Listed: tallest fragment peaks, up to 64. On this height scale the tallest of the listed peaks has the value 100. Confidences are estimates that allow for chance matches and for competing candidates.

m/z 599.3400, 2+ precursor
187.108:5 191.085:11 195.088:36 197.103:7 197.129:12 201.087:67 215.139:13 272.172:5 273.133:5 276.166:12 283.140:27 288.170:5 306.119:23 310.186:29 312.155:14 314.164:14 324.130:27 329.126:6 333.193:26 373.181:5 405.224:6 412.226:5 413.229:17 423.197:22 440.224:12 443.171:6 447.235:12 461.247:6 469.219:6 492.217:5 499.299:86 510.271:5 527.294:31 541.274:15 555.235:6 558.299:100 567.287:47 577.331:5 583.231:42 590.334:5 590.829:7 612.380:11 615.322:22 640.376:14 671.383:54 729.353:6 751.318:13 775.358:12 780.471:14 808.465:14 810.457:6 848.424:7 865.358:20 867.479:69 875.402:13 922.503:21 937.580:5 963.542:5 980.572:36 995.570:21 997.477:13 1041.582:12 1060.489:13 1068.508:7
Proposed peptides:
1. AELGRLPANTR (99%)
Calculated mass: 1196.6626 Da; Explained intensity: 47%; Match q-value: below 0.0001; Measured neutral mass: 1196.665 Da
Assigned peaks: y_2 = 276.166, y_4 = 461.247, y_5 = 558.299, y_6 = 671.383, y_9++ = 499.299, b_2 = 201.087, b_5 = 527.294, b_6 = 640.376, b_8 = 808.465, b_9 = 922.503, y_3-NH3 = 373.181, y_5-NH3 = 541.274, y_7-NH3 = 810.457, y_8-NH3 = 867.479, b_5-NH3 = 510.271, a_6 = 612.380, a_8 = 780.471, parent-H2O++ = 590.334, parent-NH3++ = 590.829, internal-PAN = 283.140
Another precursor seems to contribute: HGEVC(cam)PANWK, charge 2, m/z 599.28; its peaks: b_2 = 195.088, b_3 = 324.130, y_2 = 333.193, b_4 = 423.197, y_3 = 447.235, b_5 = 583.231, y_5 = 615.322, b_7 = 751.318, y_6 = 775.358, b_8 = 865.358, y_9 = 1060.489

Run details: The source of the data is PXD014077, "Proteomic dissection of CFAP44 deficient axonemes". The sample originates from Leishmania mexicana MHOM/GT/2001/U1103. Sample details: strain: MHOM/GT/2001/U1103 Cas9 T7; material: flagellar skeletons (axonemes) of promastigotes; genotype: parental (Cas9 T7); extract: detergent- and salt-insoluble flagellar skeleton fraction. Digest: trypsin. Acquisition details: instrument Q Exactive, fragmentation HCD.